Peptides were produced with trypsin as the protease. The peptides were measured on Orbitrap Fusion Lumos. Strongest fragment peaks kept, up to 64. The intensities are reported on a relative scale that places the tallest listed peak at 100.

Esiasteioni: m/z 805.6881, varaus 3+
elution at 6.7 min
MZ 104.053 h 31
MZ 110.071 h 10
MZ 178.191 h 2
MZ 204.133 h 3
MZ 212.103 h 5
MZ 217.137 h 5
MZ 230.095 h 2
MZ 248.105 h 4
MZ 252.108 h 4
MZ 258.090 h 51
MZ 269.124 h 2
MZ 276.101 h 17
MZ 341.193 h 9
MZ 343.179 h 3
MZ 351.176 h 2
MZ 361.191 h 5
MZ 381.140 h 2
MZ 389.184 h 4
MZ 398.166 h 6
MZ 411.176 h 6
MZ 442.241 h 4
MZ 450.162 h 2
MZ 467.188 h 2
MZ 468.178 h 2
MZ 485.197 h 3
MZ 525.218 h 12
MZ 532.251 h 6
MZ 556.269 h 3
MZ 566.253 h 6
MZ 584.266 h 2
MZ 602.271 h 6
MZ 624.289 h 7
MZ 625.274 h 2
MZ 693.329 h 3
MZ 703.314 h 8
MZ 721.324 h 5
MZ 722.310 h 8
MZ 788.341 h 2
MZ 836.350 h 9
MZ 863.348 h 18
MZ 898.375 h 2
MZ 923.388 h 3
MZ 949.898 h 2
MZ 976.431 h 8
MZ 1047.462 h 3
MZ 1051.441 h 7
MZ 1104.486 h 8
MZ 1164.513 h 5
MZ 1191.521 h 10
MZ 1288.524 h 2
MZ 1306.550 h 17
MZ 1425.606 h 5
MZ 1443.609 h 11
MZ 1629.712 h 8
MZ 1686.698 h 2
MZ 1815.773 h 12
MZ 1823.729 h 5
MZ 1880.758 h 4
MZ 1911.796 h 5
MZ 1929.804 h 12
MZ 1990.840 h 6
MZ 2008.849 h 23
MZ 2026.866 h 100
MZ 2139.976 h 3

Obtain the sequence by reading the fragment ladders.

The uncharged mass of the precursor at m/z 805.6881 (3+) is 2414.042 Da.

y ladder, starting at 19.018 for water plus a proton, read from the C-terminus:
y2 204.133: +185.115 = a gap that could be G + K
y3 341.193: +137.060 = H
y4 442.241: +101.048 = T
y5 602.271: +160.030 = C(+57.02)
y6 703.314: +101.043 = T
y7 863.348: +160.034 = C(+57.02)
y8 976.431: +113.083 = L/I
y9 1047.462: +71.031 = A
y10 1104.486: +57.024 = G
y11 1191.521: +87.035 = S
y12 1306.550: +115.029 = D
y13 1443.609: +137.059 = H
y15 1629.712: +186.103 = a gap that could be S + V
y ion 1815.773: +186.061 = a gap that could be W, or A + D, or E + G
y ion 1929.804: +114.031 = N
y ion 2026.866: +97.062 = P
Intact peptide (MH+) less the final y ion: 388.18 = an unresolved gap

b-ion series, N-terminus onward, starting at 1.007 (a proton):
b ion 276.101: +275.094 = a gap that could be M(+15.99) + Q
b ion 389.184: +113.083 = L/I

What the steps support is [275.094]LPN[186.061][186.103]HDSGALC(cam)TC(cam)TH[185.115]; they leave the rest open. I and L are not distinguished.

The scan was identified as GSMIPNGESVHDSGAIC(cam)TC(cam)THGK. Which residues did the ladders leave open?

275.094 = GSM (calculated 275.094)
186.061 = GE (calculated 186.064)
186.103 = SV (calculated 186.100)
185.115 = GK (calculated 185.116)
Peptide mass: 2414.041 Da (calculated).

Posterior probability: 0.99
Fragment ions:
M immonium 104.05
H immonium 110.07
y2 204.13
int. PN 212.10
a3 248.11
b3-H2O 258.09
int. PNG 269.12
b3 276.10
y3 341.19
a4 361.19
b4 389.18
int. PNGE 398.17
y4 442.24
int. PNGES 485.20
y5-H2O 584.27
y5 602.27
y6 703.31
y13(2+) 722.31
y7 863.35
y8 976.43
y9 1047.46
y10 1104.49
y11 1191.52
y12 1306.55
y13-H2O 1425.61
y13 1443.61
y15 1629.71
y17 1815.77
y18-H2O 1911.80
y18 1929.80
y19-H2O 2008.85
y19 2026.87